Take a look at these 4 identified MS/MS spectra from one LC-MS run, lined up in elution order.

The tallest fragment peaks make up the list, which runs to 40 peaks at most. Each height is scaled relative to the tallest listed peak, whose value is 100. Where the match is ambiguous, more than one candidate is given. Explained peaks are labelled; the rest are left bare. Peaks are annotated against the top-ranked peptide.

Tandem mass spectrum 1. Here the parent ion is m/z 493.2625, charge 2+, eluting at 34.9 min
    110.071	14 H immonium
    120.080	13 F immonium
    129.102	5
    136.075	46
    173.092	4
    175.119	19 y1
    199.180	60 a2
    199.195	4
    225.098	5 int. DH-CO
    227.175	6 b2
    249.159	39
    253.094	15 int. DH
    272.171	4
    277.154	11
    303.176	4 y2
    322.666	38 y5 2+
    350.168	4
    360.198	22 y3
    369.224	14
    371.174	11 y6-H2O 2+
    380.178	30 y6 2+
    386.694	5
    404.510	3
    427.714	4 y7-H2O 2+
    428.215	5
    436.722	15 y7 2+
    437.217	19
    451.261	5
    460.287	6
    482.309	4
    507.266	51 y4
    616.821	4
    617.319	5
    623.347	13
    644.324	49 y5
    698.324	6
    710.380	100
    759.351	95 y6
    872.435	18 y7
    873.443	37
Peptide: IIDHFGQR
Conf.: 99%

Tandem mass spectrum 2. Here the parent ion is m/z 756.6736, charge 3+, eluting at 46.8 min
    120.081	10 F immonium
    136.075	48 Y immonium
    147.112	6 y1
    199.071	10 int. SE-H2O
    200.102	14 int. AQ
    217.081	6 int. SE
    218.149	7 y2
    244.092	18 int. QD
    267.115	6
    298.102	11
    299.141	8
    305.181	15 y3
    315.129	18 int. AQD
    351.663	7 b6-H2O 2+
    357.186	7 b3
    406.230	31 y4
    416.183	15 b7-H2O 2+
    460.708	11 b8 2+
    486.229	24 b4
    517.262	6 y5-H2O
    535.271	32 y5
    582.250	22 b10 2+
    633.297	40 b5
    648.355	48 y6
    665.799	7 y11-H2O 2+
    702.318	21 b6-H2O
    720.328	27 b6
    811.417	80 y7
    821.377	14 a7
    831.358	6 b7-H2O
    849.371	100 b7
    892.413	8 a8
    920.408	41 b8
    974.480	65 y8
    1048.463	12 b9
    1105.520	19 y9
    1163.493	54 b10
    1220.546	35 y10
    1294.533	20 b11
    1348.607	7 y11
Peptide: RAEEFSEAQDMYYLETSAK
Conf.: 99%

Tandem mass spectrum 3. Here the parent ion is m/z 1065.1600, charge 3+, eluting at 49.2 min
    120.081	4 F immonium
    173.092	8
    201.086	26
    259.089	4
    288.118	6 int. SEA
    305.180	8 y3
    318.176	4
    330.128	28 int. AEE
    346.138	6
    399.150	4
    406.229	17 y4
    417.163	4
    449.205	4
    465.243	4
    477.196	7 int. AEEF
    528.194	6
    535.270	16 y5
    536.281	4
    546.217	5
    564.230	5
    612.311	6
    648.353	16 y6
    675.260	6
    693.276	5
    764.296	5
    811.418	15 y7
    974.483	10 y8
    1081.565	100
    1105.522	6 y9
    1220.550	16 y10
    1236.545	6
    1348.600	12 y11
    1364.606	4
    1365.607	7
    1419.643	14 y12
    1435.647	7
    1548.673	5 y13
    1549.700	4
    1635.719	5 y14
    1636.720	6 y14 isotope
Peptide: (+42.01)-RREVSQQRAEEFSEAQDMYYLETSAK
Conf.: 90%

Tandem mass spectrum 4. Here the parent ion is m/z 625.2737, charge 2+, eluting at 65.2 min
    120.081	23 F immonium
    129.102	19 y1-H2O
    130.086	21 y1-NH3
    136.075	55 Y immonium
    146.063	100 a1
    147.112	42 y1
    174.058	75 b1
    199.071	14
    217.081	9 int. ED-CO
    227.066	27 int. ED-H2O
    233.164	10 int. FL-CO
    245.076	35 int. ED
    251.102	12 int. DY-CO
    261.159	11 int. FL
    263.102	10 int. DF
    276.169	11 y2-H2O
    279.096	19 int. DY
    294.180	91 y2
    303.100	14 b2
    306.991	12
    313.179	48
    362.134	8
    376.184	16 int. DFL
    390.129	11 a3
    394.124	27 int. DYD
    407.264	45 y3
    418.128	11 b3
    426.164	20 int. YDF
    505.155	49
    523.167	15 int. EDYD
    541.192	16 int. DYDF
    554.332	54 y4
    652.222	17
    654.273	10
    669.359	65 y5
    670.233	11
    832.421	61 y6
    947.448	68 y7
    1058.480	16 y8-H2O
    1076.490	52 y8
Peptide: (+42.01)-MEDYDFLFK
Conf.: 99%

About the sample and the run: Taxon: Homo sapiens. Fragmentation = HCD.